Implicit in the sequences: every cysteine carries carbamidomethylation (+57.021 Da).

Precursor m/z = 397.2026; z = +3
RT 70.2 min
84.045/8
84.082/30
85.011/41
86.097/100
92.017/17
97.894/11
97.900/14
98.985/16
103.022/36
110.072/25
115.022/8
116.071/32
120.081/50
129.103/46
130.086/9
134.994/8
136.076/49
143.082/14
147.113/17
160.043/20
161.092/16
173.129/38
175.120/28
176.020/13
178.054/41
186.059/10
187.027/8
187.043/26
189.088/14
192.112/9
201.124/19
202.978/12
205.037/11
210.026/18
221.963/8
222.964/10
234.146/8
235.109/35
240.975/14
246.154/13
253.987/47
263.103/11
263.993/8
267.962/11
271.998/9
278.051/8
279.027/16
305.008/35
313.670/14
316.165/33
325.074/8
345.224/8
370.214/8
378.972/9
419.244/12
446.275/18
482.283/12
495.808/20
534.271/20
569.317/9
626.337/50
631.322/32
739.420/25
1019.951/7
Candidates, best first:
* STDFLGSVHAR (very high, 99%)
Modified residues: none
Elemental formula: C51H80N16O17
Theoretical neutral mass: 1188.5887 Da
Precursor error: -2.3 ppm
Cleavages seen: 8 of 10
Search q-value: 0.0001
Order not shown by the fragments: S1-T2, D3-F4
Interpreted peaks:
86.097,Imm-L/I
110.072,Imm-H
120.081,Imm-F
161.092,a_2+
175.120,y_1+
189.088,b_2+
192.112,y_3++
246.154,y_2+
313.670,y_6++
370.214,y_7++
482.283,y_4+
569.317,y_5+
626.337,y_6+
739.420,y_7+

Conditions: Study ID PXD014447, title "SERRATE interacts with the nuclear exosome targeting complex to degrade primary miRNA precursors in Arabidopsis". The sample was obtained from Arabidopsis thaliana. The protein sample was treated with trypsin for digestion. The instrument in this experiment was Q Exactive.